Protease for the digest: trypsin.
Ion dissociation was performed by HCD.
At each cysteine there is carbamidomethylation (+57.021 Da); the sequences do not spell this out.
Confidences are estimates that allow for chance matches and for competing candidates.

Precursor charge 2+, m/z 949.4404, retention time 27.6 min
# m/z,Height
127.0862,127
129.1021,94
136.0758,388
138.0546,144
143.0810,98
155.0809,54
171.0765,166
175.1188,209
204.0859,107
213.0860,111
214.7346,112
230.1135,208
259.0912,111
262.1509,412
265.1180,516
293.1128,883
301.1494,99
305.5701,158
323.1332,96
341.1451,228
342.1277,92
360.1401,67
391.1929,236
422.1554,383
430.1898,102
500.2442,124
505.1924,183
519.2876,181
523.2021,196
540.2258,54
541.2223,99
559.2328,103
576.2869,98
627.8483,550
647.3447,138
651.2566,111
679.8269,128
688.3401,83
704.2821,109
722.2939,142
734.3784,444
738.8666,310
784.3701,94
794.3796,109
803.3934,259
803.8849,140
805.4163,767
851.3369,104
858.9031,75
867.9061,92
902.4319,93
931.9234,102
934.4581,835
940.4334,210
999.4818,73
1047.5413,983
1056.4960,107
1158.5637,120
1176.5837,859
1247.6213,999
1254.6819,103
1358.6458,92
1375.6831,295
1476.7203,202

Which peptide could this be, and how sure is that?
YEETQAELEASQKESR
Probability: 99%

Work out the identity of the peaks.
mz,ion
175.1188,y1
262.1509,y2
391.1929,y3
519.2876,y4
647.3447,y5
734.3784,y6
805.4163,y7
934.4581,y8
1047.5413,y9
1176.5837,y10
1247.6213,y11
1375.6831,y12
688.3401,y12^2
1476.7203,y13
738.8666,y13^2
803.3934,y14^2
867.9061,y15^2
293.1128,b2
422.1554,b3
523.2021,b4
651.2566,b5
722.2939,b6
851.3369,b7
1158.5637,y10-H2O
1358.6458,y12-NH3
679.8269,y12-NH3^2
794.3796,y14-H2O^2
858.9031,y15-H2O^2
505.1924,b4-H2O
704.2821,b6-H2O
265.1180,a2
940.4334,p-H2O^2
230.1135,TQ internal
259.0912,EE internal
301.1494,TQA internal
342.1277,EET-H2O internal
360.1401,EET internal
430.1898,ETQA internal
136.0758,imm Y

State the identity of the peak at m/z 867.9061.
m/z 867.9061: y15^2, the last 15 residues (EETQAELEASQKESR), charge 2+.

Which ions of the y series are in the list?
y1, y2, y3, y4, y5, y6, y7, y8, y9, y10, y11, y12, y13, y14 and y15.